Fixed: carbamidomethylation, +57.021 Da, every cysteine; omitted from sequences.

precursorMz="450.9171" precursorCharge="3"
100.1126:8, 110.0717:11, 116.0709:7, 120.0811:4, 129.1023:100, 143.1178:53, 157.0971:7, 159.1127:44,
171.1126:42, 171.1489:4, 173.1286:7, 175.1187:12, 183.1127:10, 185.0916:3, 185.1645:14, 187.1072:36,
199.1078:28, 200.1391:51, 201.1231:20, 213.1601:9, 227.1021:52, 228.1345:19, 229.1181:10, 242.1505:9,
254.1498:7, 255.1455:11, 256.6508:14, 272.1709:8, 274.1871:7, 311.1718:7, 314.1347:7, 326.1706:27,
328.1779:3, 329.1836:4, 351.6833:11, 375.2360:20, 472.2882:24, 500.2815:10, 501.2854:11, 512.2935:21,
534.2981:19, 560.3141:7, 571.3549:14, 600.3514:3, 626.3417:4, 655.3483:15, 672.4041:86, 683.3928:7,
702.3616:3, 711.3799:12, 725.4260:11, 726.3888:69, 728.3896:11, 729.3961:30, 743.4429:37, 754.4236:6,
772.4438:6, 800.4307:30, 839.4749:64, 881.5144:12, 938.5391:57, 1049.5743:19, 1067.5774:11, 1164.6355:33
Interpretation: VSPEVIAE[+14.0157]HTVR (probable)
Share of listed intensity explained: 37%
Bond coverage: 11 of 11
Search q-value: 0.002
Order taken from the database: none
Identified fragments:
mz,ion
110.0717,immonium H
159.1127,a2
175.1187,y1
187.1072,b2
256.6508,y4++
274.1871,y2
314.1347,int. SPE
326.1706,int. PEV
328.1779,y5++
375.2360,y3
512.2935,y4
534.2981,y9++
626.3417,y11++
655.3483,y5
726.3888,y6
839.4749,y7
938.5391,y8
1049.5743,y9-H2O
1067.5774,y9
1164.6355,y10

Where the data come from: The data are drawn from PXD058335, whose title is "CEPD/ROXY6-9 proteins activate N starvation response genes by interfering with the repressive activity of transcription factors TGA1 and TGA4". The material is from Arabidopsis thaliana. Recorded for this sample: strain: Col-0; material: root; treatment: biotin 150 µM, 1 h; extract: streptavidin pull-down of biotinylated proteins. The proteins underwent trypsin digestion. MS used: Q Exactive HF. Multiply charged fragments may be listed at their singly charged m/z, since the data were charge-deconvoluted.